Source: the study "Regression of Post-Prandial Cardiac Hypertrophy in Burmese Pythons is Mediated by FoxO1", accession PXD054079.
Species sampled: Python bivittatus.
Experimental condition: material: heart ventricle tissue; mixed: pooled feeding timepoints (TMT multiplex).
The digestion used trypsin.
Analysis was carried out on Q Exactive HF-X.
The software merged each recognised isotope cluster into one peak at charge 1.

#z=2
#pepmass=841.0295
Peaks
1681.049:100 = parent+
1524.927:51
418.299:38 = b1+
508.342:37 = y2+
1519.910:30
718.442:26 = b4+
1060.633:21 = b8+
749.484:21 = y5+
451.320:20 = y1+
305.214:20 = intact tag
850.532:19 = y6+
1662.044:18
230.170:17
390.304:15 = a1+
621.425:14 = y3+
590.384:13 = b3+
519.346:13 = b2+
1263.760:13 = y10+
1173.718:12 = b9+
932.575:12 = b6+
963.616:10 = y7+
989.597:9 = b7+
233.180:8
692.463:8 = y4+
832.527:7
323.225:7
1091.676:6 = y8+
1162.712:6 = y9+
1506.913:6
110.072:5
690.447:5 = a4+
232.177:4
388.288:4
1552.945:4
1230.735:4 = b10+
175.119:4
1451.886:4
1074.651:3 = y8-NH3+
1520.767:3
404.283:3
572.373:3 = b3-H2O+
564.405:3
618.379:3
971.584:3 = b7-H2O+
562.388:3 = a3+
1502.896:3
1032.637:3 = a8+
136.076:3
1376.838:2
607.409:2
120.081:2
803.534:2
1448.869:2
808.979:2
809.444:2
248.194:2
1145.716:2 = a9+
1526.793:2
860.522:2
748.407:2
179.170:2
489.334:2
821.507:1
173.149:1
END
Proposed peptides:
#1 (tmtpro)-ITAQLTGAIGK(tmtpro)	99%
PTMs: a TMTpro tag on the N-terminus and a TMTpro tag on K11
Molecular formula: C63[13C]14H135N15[15N]4O21
Calculated monoisotopic mass: 1680.0431 Da
Matched intensity: 68%
Bonds covered: 10 of 10
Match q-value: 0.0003
Source protein: Cullin-associated NEDD8-dissociated protein 1-like (LOC103051252, A0A9F5MQ10)
Neutral mass: 1680.044 Da